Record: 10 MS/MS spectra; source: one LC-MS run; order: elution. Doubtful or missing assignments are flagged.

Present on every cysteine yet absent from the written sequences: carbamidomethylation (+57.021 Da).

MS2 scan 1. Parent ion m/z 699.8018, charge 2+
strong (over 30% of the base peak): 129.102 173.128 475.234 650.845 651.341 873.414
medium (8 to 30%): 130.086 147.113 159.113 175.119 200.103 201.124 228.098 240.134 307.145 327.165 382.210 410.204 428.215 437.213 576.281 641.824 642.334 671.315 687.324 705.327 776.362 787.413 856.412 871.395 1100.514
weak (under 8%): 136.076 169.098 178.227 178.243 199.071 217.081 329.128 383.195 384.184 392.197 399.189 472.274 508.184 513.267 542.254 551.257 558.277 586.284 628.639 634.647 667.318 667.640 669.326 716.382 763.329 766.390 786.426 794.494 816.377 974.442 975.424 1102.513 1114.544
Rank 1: SIS[+79.9663]GTPAETPACK
Confidence in the match: 0.75
Not ruled out: SISGT[+79.9663]PAETPACK (prob. 0.20)
Localization is not certain.
Source protein: HECT domain E3 ubiquitin protein ligase 4 (Hectd4, E9Q2E4)
Marked peaks, taking the likeliest candidate: [(129.102, "y1-H2O"), (130.086, "y1-NH3"), (147.113, "y1"), (169.098, "int PA"), (173.128, "a2"), (201.124, "b2"), (307.145, "y2"), (327.165, "b4-H3PO4"), (329.128, "int PAC"), (399.189, "int TPAE"), (428.215, "b5-H3PO4"), (437.213, "y8²⁺"), (475.234, "y4"), (508.184, "b5-H2O"), (558.277, "y5-H2O"), (576.281, "y5"), (687.324, "y6-H2O"), (705.327, "y6"), (776.362, "y7"), (873.414, "y8"), (1100.514, "y11-H3PO4")]

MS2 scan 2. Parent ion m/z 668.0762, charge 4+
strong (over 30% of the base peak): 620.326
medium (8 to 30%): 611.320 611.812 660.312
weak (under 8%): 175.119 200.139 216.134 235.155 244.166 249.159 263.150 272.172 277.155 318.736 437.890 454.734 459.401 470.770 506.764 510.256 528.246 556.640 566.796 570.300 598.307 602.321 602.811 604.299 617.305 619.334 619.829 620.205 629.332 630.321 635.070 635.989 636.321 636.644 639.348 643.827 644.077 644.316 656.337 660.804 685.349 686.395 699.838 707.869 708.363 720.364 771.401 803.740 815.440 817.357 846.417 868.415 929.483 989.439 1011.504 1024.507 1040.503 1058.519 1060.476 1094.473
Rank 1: GSLS[+79.9663]RHPSSQLAGPGVEGGEGTQKPR
Confidence in the match: 0.45
Not ruled out: GS[+79.9663]LSRHPSSQLAGPGVEGGEGTQKPR (prob. 0.35); GSLSRHPSS[+79.9663]QLAGPGVEGGEGTQKPR (prob. 0.10); GSLSRHPS[+79.9663]SQLAGPGVEGGEGTQKPR (prob. 0.10)
Localization is not certain.
Source protein: Proline-rich transmembrane protein 2 (Prrt2, E9PUL5)
Marked peaks, taking the likeliest candidate: [(175.119, "y1"), (272.172, "y2"), (437.890, "y13³⁺"), (510.256, "b10-H3PO4²⁺"), (566.796, "b11-H3PO4²⁺"), (570.300, "y11-H2O²⁺"), (602.321, "b12-H3PO4²⁺"), (620.326, "b6-H3PO4"), (656.337, "y13²⁺"), (686.395, "y6"), (707.869, "b15-H3PO4²⁺"), (720.364, "y15²⁺"), (815.440, "y7"), (929.483, "y9"), (989.439, "b9"), (1040.503, "y10-H2O"), (1058.519, "y10")]

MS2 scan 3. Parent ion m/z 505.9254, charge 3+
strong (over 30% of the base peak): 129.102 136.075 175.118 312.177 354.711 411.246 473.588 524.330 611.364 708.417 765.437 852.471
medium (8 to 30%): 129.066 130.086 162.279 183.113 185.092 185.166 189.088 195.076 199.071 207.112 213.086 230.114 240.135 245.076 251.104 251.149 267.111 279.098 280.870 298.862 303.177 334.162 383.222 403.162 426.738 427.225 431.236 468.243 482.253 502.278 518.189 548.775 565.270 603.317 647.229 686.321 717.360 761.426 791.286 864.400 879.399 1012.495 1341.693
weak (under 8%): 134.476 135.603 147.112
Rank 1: KEPMEALNTAQGAR
Confidence in the match: 0.90
Monoisotopic mass: 1514.7511 Da | Source protein: Transmembrane protein 65 (Tmem65, Q4VAE3)
Marked peaks: [(175.118, "y1"), (240.135, "b2-H2O"), (303.177, "y3"), (431.236, "y4"), (502.278, "y5"), (603.317, "y6"), (686.321, "b6"), (717.360, "y7")]
Likely co-fragmented peptide: QEYDESGPSIVHR [z=3] - y2 312.177, y3 411.246, y4 524.330, y5 611.364, y6 708.417, y7 765.437, y8 852.471

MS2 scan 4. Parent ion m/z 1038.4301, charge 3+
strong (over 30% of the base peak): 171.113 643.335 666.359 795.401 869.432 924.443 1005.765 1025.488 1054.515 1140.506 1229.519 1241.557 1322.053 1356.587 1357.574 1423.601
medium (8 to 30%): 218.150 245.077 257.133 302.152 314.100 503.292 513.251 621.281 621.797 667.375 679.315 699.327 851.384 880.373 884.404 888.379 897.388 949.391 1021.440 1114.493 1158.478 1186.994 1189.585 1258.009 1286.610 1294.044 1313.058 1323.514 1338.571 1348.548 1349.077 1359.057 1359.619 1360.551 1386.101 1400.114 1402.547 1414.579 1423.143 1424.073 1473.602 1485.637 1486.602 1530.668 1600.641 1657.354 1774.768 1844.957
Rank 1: GLMAGGRPEGQYS[+79.9663]EDEDTDTEEYREAK
Confidence in the match: 0.99
Monoisotopic mass: 3112.2605 Da | Source protein: Chaperone Ric-8A (Ric8a, Q3TIR3)
Marked peaks: [(171.113, "b2"), (218.150, "y2"), (245.077, "int ED"), (302.152, "b3"), (503.292, "y4"), (513.251, "y8²⁺"), (621.281, "y10²⁺"), (643.335, "b7"), (666.359, "y5"), (795.401, "y6"), (869.432, "b9"), (924.443, "y7"), (1005.765, "precursor-H3PO4³⁺"), (1025.488, "y8"), (1054.515, "b11"), (1140.506, "y9"), (1186.994, "y20-H3PO4²⁺"), (1241.557, "y10"), (1286.610, "b13-H3PO4"), (1322.053, "y23-H3PO4²⁺"), (1338.571, "y11-H2O"), (1356.587, "y11"), (1357.574, "y24-H3PO4²⁺"), (1485.637, "y12"), (1530.668, "b15-H3PO4"), (1600.641, "y13"), (1774.768, "b17-H3PO4")]

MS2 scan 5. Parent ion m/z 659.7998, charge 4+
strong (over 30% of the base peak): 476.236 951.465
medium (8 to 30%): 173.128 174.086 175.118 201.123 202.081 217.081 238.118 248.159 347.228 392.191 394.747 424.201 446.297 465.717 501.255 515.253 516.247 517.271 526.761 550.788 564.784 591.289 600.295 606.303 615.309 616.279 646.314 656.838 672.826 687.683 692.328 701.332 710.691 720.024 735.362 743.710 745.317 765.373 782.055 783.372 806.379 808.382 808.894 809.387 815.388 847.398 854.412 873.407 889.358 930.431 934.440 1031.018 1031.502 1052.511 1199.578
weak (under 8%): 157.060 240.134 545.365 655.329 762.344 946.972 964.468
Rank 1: NSSPRS[+79.9663]PTNSSEIFTPAHEENVR
Confidence in the match: 0.50
Not ruled out: NSS[+79.9663]PRSPTNSSEIFTPAHEENVR (prob. 0.45)
Localization is not certain.
Source protein: Mapk-regulated corepressor-interacting protein 1 (Mcrip1, Q3UGS4)
Marked peaks, taking the likeliest candidate: [(174.086, "a2"), (175.118, "y1"), (202.081, "b2"), (217.081, "int SE"), (392.191, "y6²⁺"), (476.236, "y8²⁺"), (517.271, "y4"), (526.761, "y9²⁺"), (591.289, "y10-H2O²⁺"), (600.295, "y10²⁺"), (646.314, "y5"), (656.838, "y11²⁺"), (765.373, "y6-H2O"), (783.372, "y6"), (808.382, "y14²⁺"), (809.387, "b8-H3PO4"), (854.412, "y7"), (889.358, "b8-H2O"), (934.440, "y8-NH3"), (951.465, "y8"), (964.468, "y17²⁺"), (1052.511, "y9"), (1199.578, "y10")]

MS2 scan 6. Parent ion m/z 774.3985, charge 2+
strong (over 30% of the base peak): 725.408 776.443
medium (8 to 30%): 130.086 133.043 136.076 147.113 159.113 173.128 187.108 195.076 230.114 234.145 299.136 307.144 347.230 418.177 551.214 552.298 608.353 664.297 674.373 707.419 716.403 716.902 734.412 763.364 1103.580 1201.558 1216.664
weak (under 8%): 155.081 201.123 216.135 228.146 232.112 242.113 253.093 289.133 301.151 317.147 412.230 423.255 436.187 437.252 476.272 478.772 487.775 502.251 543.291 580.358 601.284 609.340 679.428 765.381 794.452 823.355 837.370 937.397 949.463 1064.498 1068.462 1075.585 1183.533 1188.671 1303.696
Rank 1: RAPSPVVS[+79.9663]PTELSK
Confidence in the match: 0.98
Monoisotopic mass: 1546.7756 Da | Source protein: SH3 and multiple ankyrin repeat domains protein 2 (Shank2, Q80Z38)
Marked peaks: [(130.086, "y1-NH3"), (147.113, "y1"), (173.128, "int LS-CO"), (201.123, "int LS"), (216.135, "y2-H2O"), (228.146, "b2"), (234.145, "y2"), (347.230, "y3"), (412.230, "b4"), (437.252, "b9-H3PO4²⁺"), (476.272, "y4"), (487.775, "b10-H3PO4²⁺"), (552.298, "b11-H3PO4²⁺"), (580.358, "a6"), (601.284, "b11²⁺"), (608.353, "b6"), (674.373, "y6"), (679.428, "a7"), (707.419, "b7"), (725.408, "precursor-H3PO4²⁺"), (776.443, "b8-H3PO4"), (823.355, "y7-H2O"), (1103.580, "b11-H3PO4"), (1201.558, "b11"), (1216.664, "b12-H3PO4"), (1303.696, "b13-H3PO4")]

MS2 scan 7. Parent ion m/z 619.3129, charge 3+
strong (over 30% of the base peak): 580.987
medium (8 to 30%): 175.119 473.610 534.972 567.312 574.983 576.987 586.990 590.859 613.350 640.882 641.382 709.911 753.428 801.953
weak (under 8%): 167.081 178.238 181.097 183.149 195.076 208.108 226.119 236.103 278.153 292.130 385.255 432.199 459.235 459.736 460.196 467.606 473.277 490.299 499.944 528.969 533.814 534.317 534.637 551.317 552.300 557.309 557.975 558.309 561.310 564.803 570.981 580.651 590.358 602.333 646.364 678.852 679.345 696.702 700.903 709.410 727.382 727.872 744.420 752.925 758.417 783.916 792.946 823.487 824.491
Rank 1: SS[+79.9663]PSHTISRPIPMPIR
Confidence in the match: 0.50
Not ruled out: S[+79.9663]SPSHTISRPIPMPIR (prob. 0.40)
Localization is not certain.
Source protein: Dystrobrevin alpha (Dtna, Q9D2N4)
Marked peaks, taking the likeliest candidate: [(175.119, "y1"), (385.255, "y3"), (490.299, "y8²⁺"), (533.814, "y9²⁺"), (534.637, "y14³⁺"), (590.358, "y10²⁺"), (613.350, "y5"), (640.882, "y11²⁺"), (700.903, "y12-NH3²⁺"), (709.410, "y12²⁺"), (744.420, "y13-NH3²⁺"), (752.925, "y13²⁺"), (792.946, "y14-NH3²⁺"), (823.487, "y7")]

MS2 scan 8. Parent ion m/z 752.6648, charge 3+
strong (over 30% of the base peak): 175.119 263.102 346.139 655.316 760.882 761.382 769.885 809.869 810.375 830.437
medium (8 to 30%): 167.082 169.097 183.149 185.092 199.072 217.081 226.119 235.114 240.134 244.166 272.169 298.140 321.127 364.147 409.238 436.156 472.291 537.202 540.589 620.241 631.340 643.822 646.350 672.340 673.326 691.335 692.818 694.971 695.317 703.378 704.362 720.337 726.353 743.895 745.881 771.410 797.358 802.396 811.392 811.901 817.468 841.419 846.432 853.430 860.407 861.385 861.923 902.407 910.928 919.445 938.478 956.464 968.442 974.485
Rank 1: [+42.0106]-MFDTTPHSGRSS[+79.9663]PSSSPSLR
Confidence in the match: 0.65
Not ruled out: [+42.0106]-MFDTTPHS[+79.9663]GRSSPSSSPSLR (prob. 0.10); [+42.0106]-MFDTTPHSGRS[+79.9663]SPSSSPSLR (prob. 0.10)
Localization is not certain.
Source protein: Protein Aster-A (Gramd1a, Q8VEF1)
Marked peaks, taking the likeliest candidate: [(175.119, "y1"), (321.127, "b2"), (436.156, "b3"), (472.291, "y4"), (537.202, "b4"), (620.241, "b5-H2O"), (643.822, "y13-H3PO4²⁺"), (646.350, "y6"), (692.818, "y13²⁺"), (760.882, "y15-H3PO4²⁺"), (761.382, "y15-H3PO4²⁺ isotope"), (809.869, "y15²⁺"), (810.375, "y15²⁺ isotope"), (811.392, "y16-H3PO4²⁺"), (811.901, "y16-H3PO4²⁺ isotope"), (830.437, "y8"), (860.407, "y16²⁺"), (861.923, "y17-H3PO4²⁺"), (902.407, "y17-NH3²⁺"), (910.928, "y17²⁺"), (919.445, "y18-H3PO4²⁺"), (968.442, "y18²⁺")]

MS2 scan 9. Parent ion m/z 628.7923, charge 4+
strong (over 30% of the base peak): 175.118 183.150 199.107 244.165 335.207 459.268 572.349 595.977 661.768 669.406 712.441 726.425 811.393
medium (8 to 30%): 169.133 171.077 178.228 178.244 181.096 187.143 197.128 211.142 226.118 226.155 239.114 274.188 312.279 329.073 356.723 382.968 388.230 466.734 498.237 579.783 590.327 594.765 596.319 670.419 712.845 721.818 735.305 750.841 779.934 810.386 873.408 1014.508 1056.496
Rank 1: KS[+79.9663]SGDGPDLRDNFESTGPLANVR
Confidence in the match: 0.50
Not ruled out: KSS[+79.9663]GDGPDLRDNFESTGPLANVR (prob. 0.35)
Localization is not certain.
Source protein: Nitric oxide synthase 1 (Nos1, Q9Z0J4)
Marked peaks, taking the likeliest candidate: [(175.118, "y1"), (274.188, "y2"), (335.207, "y6²⁺"), (388.230, "y3"), (459.268, "y4"), (572.349, "y5"), (661.768, "b12²⁺"), (669.406, "y6"), (726.425, "y7"), (735.305, "b13²⁺"), (750.841, "b14-H3PO4²⁺"), (1056.496, "y20-H2O²⁺")]

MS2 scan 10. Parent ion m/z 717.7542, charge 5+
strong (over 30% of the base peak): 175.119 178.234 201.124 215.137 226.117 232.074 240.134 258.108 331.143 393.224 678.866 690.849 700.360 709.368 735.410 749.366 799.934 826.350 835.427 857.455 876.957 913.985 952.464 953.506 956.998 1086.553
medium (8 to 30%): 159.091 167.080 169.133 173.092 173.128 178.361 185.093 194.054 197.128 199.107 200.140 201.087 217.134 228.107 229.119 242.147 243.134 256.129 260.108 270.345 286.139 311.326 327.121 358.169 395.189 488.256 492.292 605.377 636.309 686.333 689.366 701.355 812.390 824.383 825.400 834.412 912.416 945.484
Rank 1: ACVVHGSDLKDMTSEQLDEILRDHTEIVFAR
Confidence in the match: 0.90
Monoisotopic mass: 3583.7399 Da | Source protein: Sodium/potassium-transporting ATPase subunit alpha-2 (Atp1a2, Q6PIE5)
Marked peaks: [(175.119, "y1"), (232.074, "b2"), (331.143, "b3"), (393.224, "y3"), (488.256, "int LKDM"), (492.292, "y4"), (605.377, "y5"), (678.866, "y11²⁺"), (735.410, "y12²⁺"), (799.934, "y13²⁺"), (826.350, "b8"), (857.455, "y14²⁺"), (913.985, "y15²⁺")]

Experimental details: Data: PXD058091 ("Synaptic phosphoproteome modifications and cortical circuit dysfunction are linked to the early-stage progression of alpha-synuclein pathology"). The sample comes from Mus musculus. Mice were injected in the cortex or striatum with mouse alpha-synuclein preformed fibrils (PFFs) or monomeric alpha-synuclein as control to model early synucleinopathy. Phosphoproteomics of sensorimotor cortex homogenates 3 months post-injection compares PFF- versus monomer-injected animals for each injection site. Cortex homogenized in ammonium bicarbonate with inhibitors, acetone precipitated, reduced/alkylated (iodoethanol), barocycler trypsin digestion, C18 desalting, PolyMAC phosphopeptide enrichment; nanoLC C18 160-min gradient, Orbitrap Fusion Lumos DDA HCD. The sample: strain: C57; material: sensorimotor cortex homogenate; treatment: monomeric alpha-synuclein (control); time: 3 months post-injection; extract: phosphopeptide enrichment (PolyMAC). Digested with trypsin. The instrument was Orbitrap Fusion Lumos, and the fragmentation method was HCD.